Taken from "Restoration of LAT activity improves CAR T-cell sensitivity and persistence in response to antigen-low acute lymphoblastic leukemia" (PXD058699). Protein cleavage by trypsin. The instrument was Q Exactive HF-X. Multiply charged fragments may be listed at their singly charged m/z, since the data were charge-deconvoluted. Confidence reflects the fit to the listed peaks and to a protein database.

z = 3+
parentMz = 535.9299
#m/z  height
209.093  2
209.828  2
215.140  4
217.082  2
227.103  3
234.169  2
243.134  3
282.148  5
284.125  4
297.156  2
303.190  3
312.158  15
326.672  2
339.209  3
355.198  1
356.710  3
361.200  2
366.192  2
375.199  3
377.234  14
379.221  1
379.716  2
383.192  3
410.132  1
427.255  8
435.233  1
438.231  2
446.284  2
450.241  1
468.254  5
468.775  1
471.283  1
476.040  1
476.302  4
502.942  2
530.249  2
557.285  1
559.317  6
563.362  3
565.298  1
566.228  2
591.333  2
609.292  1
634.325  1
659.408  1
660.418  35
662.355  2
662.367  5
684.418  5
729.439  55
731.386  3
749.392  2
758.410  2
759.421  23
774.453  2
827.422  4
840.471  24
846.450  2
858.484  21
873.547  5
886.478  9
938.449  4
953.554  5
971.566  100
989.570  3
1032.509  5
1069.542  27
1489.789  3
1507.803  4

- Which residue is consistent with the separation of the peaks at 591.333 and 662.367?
  Subtraction gives 71.034, which matches the residue mass of alanine (A) (71.037).

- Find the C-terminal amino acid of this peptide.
  It is lysine (K).

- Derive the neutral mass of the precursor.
  Using (m/z − 1.00728) × 3, the mass is 1604.768 Da.

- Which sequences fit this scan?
  S(ph)HK(+4)EPPSPADVPEK(+4)
Match confidence: high

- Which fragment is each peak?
  339.21 b_3-H3PO4+ | 375.20 b_7-H3PO4++ | 377.23 y_3+ | 468.25 b_4-H3PO4+ | 476.30 y_4+ | 565.30 b_5-H3PO4+ | 566.23 b_4+ | 591.33 y_5+ | 662.36 b_6-H3PO4+ | 662.37 y_6+ | 749.39 b_7-H3PO4+ | 759.42 y_7+ | 846.45 y_8+ | 1032.51 b_10-H3PO4+

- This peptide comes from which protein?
  Phosphofurin acidic cluster sorting protein 2 (PACS2, Q86VP3), residues 343 to 356.

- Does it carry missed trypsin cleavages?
  None present.

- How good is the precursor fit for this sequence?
  Theory gives m/z 535.9302; the error is then -0.5 ppm.